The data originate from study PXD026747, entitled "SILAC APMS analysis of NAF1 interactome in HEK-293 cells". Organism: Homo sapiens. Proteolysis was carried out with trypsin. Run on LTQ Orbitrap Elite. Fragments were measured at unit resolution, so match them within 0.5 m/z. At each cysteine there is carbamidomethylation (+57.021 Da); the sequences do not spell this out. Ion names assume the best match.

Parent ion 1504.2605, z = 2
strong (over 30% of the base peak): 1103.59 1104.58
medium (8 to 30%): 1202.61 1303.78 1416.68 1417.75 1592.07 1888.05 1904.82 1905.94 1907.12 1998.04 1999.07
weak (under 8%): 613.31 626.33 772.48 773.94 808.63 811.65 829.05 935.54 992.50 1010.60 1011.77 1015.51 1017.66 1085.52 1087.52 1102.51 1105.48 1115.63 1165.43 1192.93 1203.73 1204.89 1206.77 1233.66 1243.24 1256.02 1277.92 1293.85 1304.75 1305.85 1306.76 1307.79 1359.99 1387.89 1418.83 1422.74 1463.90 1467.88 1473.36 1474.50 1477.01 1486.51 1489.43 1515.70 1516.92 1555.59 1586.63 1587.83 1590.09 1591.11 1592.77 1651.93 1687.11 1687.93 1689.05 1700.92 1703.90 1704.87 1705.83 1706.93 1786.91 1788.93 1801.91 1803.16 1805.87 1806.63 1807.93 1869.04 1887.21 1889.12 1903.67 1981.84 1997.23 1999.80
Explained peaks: 1103.59 (y9), 1202.61 (y10), 1303.78 (y11), 1416.68 (y12), 1515.70 (y13), 1700.92 (y15), 1801.91 (y16), 1998.04 (y18), 1010.60 (b9), 1592.07 (b15), 1704.87 (b16), 1904.82 (b18), 1788.93 (b17-NH3), 1888.05 (b18-NH3), 1104.58 (y9+i), 1203.73 (y10+i), 1304.75 (y11+i), 1417.75 (y12+i), 1705.83 (b16+i), 1889.12 (b18-NH3+i), 1905.94 (b18+i)
Candidate: EIAEAYLGYPVTNAVITVPAYFNDSQR[Label:13C(6)] (90%)
PTMs: a heavy SILAC label on R27
Error: -0.2 ppm
Measured neutral mass: 3006.506 Da